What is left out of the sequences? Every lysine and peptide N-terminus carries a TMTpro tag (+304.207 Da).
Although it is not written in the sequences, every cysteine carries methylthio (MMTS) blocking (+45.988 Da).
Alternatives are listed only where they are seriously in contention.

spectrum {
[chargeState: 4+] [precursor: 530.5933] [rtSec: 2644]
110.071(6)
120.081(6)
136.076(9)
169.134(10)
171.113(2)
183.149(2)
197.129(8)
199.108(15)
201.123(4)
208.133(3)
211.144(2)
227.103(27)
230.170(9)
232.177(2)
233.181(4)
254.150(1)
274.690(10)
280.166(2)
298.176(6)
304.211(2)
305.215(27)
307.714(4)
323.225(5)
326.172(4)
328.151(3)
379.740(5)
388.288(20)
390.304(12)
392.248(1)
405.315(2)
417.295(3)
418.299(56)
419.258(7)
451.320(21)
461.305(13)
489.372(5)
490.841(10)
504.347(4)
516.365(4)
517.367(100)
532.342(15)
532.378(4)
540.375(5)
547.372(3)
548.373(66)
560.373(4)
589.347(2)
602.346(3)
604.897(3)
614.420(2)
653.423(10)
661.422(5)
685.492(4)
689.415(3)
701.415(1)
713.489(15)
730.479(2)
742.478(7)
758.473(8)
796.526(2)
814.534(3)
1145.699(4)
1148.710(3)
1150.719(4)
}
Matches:
1) LVPVTPEVKPK, probability 99%
PTMs: only the fixed ones
Molecular formula: C81[13C]21H174N16[15N]6O24
Calculated mass: 2118.3598 Da
Precursor mass error: -7.4 ppm
Cleavages seen: 10 of 10
From protein: High mobility group nucleosome-binding domain-containing protein 5 (HMGN5, P82970)
Protein's organism: Homo sapiens
Termini: one end was not made by the enzyme
Order taken from the database: none
Ions assigned: 169.134 internal VP-CO | 171.113 internal TP-CO | 197.129 internal VP | 199.108 internal TP | 201.123 internal VT | 227.103 internal PE | 274.690 y2^2 | 280.166 internal PVT-H2O | 298.176 internal PVT | 305.215 whole tag | 326.172 internal PEV | 328.151 internal TPE | 390.304 a1 | 418.299 b1 | 451.320 y1 | 489.372 a2 | 490.841 y3^2 | 517.367 b2 | 532.378 internal VK | 540.375 y4^2 | 548.373 y2 | 604.897 y5^2 | 614.420 b3 | 653.423 y6^2 | 661.422 internal EVK | 685.492 a4 | 713.489 b4 | 758.473 internal PEVK | 796.526 b5-H2O | 814.534 b5

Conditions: Derived from Homo sapiens. Experimental condition: strain: LNCaP; material: nuclear lysate. The protease used was trypsin. Instrument: Orbitrap Exploris 480, HCD.